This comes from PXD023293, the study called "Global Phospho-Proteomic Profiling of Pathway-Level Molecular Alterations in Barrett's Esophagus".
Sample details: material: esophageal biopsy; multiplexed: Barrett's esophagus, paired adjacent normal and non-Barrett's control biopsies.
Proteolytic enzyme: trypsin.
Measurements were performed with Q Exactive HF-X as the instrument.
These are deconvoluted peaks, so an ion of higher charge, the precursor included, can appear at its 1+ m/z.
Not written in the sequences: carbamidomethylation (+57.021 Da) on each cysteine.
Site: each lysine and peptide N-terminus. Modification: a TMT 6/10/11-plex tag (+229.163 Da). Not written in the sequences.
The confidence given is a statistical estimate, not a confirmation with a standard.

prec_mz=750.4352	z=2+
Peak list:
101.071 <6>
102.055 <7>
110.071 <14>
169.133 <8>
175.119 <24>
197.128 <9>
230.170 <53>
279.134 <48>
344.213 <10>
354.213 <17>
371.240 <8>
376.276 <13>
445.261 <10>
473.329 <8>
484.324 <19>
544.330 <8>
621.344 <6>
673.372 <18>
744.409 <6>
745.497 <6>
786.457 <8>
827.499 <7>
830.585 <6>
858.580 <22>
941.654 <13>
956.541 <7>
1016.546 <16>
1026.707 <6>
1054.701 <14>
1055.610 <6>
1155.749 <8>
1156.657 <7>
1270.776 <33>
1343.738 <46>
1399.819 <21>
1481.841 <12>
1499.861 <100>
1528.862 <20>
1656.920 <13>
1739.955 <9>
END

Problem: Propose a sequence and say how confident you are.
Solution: NTVEITELPVR (99%)

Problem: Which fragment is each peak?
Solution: 1499.861 prec; 230.170 intact tag; 175.119 y1; 484.324 y4; 673.372 b4; 354.213 y3-17; 1016.546 b7; 445.261 b2; 344.213 b1; 544.330 b3; 371.240 y3; 786.457 b5; 827.499 y7; 102.055 imm. E; 1156.657 y10; 956.541 y8; 1055.610 y9

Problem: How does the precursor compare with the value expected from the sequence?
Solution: The error is 0.0 ppm, given a calculated m/z of 750.4352.

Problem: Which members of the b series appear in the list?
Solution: b1, b2, b3, b4, b5 and b7.

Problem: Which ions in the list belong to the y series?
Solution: y1, y3, y4, y7, y8, y9 and y10.